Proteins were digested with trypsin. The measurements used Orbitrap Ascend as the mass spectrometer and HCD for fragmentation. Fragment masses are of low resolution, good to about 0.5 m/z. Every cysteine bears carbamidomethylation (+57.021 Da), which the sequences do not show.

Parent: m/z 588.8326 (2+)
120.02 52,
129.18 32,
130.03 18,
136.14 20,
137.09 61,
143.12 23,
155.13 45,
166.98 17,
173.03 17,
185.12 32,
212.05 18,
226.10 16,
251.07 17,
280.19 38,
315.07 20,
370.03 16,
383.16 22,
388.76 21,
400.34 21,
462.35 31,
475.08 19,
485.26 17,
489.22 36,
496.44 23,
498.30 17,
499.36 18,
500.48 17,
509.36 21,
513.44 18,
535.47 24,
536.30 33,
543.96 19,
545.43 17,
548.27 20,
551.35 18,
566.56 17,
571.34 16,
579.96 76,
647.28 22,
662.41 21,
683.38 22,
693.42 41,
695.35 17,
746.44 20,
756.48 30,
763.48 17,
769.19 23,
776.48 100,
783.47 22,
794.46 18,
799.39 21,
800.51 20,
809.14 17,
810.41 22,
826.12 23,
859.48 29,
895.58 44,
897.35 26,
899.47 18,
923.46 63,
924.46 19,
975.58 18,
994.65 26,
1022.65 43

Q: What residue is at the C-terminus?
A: Residue: lysine (K).

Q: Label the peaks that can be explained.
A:
155.13 y1
897.35 y8
280.19 b2
548.27 b5
662.41 b6
776.48 b7
923.46 b8
462.35 b8^2+
1022.65 b9
137.09 y1-H2O
383.16 y3-H2O
498.30 y4-NH3
579.96 p-H2O^2+
120.02 Imm-F
924.46 b8 isotope

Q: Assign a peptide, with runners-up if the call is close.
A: R(+10.01)IPGNNNFVK(+8.01) (0.99)

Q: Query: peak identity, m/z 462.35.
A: Ion: b8^2+. m/z: 462.35. Corresponds to the first 8 residues (RIPGNNNF), charge 2+.